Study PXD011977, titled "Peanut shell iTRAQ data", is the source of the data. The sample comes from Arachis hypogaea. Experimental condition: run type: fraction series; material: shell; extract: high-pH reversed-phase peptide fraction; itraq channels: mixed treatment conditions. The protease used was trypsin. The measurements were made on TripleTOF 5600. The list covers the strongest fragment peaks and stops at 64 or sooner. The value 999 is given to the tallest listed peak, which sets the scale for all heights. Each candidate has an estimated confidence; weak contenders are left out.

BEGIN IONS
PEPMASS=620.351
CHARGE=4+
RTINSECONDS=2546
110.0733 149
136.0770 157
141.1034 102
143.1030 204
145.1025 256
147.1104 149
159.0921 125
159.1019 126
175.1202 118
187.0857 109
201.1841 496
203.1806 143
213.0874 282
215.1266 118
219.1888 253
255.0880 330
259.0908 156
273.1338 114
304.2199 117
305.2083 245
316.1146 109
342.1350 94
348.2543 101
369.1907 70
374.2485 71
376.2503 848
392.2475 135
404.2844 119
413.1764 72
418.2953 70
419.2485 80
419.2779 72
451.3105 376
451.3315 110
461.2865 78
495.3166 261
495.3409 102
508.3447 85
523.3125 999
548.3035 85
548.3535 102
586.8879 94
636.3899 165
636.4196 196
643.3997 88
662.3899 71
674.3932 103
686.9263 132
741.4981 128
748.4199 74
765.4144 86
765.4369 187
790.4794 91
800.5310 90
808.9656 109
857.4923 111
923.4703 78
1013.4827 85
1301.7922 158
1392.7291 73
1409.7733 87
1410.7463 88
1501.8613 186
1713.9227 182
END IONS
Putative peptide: (+304.21)-AFIEPDEAEELLRPLK(+304.21)
How sure: secure, 99%
Molecular formula: C99[13C]14H184N26[15N]2O33 | Monoisotopic mass: 2477.3991 Da | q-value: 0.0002 | Neutral mass: 2477.375 Da | Residues whose order the peaks leave open: E10-L15
Labelled peaks: {"b2": 523.3125, "b1": 376.2503, "y1": 451.3105, "a2": 495.3166, "whole tag": 305.2083, "b4": 765.4369, "y10": 1501.8613, "y12": 1713.9227, "b3": 636.3899, "y8": 1301.7922, "y9++": 686.9263, "y12++": 857.4923, "y11++": 808.9656, "a1": 348.2543, "y7++": 586.8879, "y4-NH3": 800.5310}